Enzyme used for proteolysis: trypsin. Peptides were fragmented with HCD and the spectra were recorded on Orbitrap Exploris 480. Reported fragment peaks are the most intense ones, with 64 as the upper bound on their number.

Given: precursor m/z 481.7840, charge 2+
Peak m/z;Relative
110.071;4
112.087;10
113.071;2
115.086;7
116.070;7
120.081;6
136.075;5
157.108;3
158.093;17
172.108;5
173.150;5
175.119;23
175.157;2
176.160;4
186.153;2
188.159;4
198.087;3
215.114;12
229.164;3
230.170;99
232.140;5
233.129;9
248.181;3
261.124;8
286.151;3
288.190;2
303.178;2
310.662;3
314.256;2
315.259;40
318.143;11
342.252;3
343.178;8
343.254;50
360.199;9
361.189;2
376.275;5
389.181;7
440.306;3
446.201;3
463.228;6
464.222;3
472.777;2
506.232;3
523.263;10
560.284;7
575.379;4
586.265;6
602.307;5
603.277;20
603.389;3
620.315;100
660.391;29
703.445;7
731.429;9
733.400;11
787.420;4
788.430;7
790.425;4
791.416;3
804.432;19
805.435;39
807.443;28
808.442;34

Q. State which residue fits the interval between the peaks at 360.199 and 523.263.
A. The observed gap, 163.064, agrees with the residue mass of tyrosine (Y), 163.063.

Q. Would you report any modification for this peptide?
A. Yes, the peptide carries a TMT 6/10/11-plex tag on the N-terminus.

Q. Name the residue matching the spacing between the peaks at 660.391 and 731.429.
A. The gap comes to 71.038. The residue that fits is alanine (A), residue mass 71.037.

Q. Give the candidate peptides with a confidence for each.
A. [TMT6plex]-LPYGAGR
Match probability: 99%

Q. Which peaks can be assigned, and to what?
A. 112.087 Imm-R-NH3; 136.075 Imm-Y; 157.108 y1-H2O; 158.093 y1-NH3; 175.119 y1; 215.114 y2-NH3; 230.170 cleaved tag; 232.140 y2; 233.129 internal-PY-CO; 261.124 internal-PY; 286.151 y3-NH3; 303.178 y3; 310.662 y6 2+; 315.259 a1; 318.143 internal-PYG; 343.254 b1; 360.199 y4; 389.181 internal-PYGA; 440.306 b2; 446.201 internal-PYGAG; 472.777 precursor-H2O 2+; 506.232 y5-NH3; 523.263 y5; 575.379 a3; 620.315 y6; 660.391 b4; 731.429 b5